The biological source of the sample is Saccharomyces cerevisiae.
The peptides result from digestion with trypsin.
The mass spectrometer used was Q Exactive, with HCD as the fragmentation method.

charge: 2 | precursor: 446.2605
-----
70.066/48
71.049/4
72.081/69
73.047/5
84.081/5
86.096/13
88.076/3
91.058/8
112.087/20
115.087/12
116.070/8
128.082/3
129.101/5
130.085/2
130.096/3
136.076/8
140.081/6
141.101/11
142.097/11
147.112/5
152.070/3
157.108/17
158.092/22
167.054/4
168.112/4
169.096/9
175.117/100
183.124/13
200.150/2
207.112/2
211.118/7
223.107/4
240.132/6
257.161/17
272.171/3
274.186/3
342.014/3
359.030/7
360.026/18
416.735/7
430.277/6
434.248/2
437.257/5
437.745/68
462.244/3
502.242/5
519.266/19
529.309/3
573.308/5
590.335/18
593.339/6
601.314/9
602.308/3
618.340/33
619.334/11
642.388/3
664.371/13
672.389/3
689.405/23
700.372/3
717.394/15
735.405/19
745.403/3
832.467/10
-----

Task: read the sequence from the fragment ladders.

The precursor sits at m/z 446.2605 with charge 2+, so the neutral mass is 890.506 Da.

y series | from C-terminus | start H2O + H+ (19.018):
y1 175.117: +156.099 = R
y2 274.186: +99.069 = V
y? 430.277: +156.091 = a gap (could be R, or G + V, in either order)
y? 593.339: +163.062 = Y
y? 664.371: +71.032 = A
y? 735.405: +71.034 = A
Last y ion to whole peptide (MH+): 156.11 = R

b series | from N-terminus | start H+ (1.007):
b? 462.244: +461.237 = residues not identified by this step
b? 519.266: +57.022 = G
b? 618.340: +99.074 = V
b? 717.394: +99.054 = V
How far from the last b ion to MH+ minus water? 156.11 = R

Peptide: RAAYGVVR | calculated mass: 890.509 Da.

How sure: 0.99
Peaks accounted for: 72.081 -> immonium V, 112.087 -> immonium R-17, 136.076 -> immonium Y, 157.108 -> y1-18, 158.092 -> y1-17, 175.117 -> y1, 200.150 -> a2, 211.118 -> b2-17, 257.161 -> y2-17, 274.186 -> y2, 430.277 -> y4, 434.248 -> a4, 437.257 -> p-18^2, 437.745 -> p-17^2, 462.244 -> b4, 502.242 -> b5-17, 519.266 -> b5, 590.335 -> a6, 593.339 -> y5, 601.314 -> b6-17, 618.340 -> b6, 664.371 -> y6, 689.405 -> a7, 700.372 -> b7-17, 717.394 -> b7, 735.405 -> y7